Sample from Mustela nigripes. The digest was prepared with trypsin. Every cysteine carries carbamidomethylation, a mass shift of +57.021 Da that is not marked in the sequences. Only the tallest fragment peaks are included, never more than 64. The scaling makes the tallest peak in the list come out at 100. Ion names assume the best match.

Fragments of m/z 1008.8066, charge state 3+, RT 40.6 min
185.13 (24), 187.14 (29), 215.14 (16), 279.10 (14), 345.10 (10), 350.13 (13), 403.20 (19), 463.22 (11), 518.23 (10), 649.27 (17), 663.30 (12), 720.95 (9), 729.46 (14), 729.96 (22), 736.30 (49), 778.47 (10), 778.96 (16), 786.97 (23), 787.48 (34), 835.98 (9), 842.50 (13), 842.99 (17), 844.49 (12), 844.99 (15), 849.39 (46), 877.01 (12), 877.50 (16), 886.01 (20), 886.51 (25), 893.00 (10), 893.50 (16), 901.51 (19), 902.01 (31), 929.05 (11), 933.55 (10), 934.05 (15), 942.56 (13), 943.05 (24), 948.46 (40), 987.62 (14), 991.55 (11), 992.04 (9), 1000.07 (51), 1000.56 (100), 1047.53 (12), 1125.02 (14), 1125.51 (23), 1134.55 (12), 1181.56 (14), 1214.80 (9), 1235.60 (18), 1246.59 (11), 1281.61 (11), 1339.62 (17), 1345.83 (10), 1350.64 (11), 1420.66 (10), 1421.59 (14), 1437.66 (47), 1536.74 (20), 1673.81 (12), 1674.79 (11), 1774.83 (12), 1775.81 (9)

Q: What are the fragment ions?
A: 403.20 is y3 +NNR; 518.23 is y4 +D; 649.27 is y5 +M; 736.30 is y6 +S; 849.39 is y7 +L; 948.46 is y8 +V; 1047.53 is y9 +V; 1134.55 is y10 +S; 1235.60 is y11 +T; 1350.64 is y12 +D; 1437.66 is y13 +S; 1536.74 is y14 +V; 1673.81 is y15 +H; 1774.83 is y16 +T; 1125.02 is y20(2+); 1181.56 is y21(2+) +L; 1281.61 is y23(2+) +AE; 1420.66 is y25(2+) +YD; 185.13 is b2 +AL; 463.22 is b4 +YD; 663.30 is b6 +AE; 1674.79 is b15; 350.13 is int. YDA; 1125.51 is y20(2+) iso1

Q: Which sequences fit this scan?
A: {"ALYDAELSQMQTHVSDTSVVLSMDNNR": 0.99}

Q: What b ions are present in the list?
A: b2, b4, b6 and b15.

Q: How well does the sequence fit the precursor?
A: The computed m/z is 1008.8061; the error is therefore +0.5 ppm.